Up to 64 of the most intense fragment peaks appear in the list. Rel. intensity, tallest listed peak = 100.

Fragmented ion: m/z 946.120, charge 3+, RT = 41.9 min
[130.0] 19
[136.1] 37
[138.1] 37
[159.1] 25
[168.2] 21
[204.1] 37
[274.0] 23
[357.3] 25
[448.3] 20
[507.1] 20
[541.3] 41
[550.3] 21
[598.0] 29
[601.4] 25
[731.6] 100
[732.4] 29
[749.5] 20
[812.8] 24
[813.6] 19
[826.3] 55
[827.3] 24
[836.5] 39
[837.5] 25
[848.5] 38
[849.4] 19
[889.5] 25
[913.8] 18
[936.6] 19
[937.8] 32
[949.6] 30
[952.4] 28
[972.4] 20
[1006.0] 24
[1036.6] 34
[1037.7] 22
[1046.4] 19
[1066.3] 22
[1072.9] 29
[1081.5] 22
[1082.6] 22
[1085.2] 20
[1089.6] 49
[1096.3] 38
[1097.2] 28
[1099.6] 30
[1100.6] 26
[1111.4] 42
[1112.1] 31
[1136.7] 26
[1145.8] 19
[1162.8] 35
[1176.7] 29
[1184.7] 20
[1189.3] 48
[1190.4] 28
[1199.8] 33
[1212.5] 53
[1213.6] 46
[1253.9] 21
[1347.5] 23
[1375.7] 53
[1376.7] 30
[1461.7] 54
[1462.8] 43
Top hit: ERADEPQWSLYPSDSQVSEEVKTR (prob. 0.90)
Modifications: none | Cleavages seen: 9 of 23 | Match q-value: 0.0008 | From protein: Secretogranin-1 (CHGB, P05060) | Position in protein: 132-155 | Order taken from the database: E1-A3, D4-E5, P6-Q7, P12-D14, S15-V17, S18-R24
Annotation: 848.5 (y7); 1162.8 (y10); 1461.7 (y13); 731.6 (y13++); 812.8 (y14++); 1006.0 (y17++); 357.3 (b3); 601.4 (b5); 826.3 (b7); 507.1 (b8++); 1099.6 (b9); 550.3 (b9++); 1212.5 (b10); 1375.7 (b11); 1081.5 (b9-H2O); 1082.6 (b9-NH3); 936.6 (b16-H2O++); 136.1 (immonium Y); 159.1 (immonium W); 827.3 (b7 M+1); 849.4 (y7 M+1); 1100.6 (b9 M+1); 1213.6 (b10 M+1); 1376.7 (b11 M+1); 1462.8 (y13 M+1)

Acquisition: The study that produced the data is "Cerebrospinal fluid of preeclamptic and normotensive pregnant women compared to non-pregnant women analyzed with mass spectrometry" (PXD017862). This one is from Homo sapiens. Conditions of this sample: material: cerebrospinal fluid. The proteins were cleaved with trypsin. Instrument: Orbitrap Fusion Lumos, HCD. MS2 resolution: low (0.5 m/z tolerance).